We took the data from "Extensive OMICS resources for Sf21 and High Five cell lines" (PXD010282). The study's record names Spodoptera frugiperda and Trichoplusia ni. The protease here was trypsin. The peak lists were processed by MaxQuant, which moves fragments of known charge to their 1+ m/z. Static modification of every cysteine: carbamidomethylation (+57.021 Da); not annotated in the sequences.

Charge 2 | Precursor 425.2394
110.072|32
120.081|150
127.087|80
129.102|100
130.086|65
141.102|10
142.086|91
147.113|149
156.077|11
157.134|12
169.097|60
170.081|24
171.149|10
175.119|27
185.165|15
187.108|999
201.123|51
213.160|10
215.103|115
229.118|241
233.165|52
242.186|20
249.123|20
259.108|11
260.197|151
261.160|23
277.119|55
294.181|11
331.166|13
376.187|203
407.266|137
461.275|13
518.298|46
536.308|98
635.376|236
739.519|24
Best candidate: DVVEFLK (0.98)
PTMs: none | Calculated mass: 848.4644 Da | Mass error: -0.1 ppm | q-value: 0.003 | Order not shown by the fragments: D1-V2
Annotated peaks:
  120.081 F immonium
  129.102 y_1-18
  130.086 y_1-17
  147.113 y_1
  187.108 a_2
  201.123 int(VE-28)
  215.103 b_2
  229.118 int(VE)
  233.165 int(FL-28)
  242.186 y_2-18
  249.123 int(EF-28)
  259.108 int(EF-18)
  260.197 y_2
  261.160 int(FL)
  277.119 int(EF)
  376.187 int(VEF)
  407.266 y_3
  518.298 y_4-18
  536.308 y_4
  635.376 y_5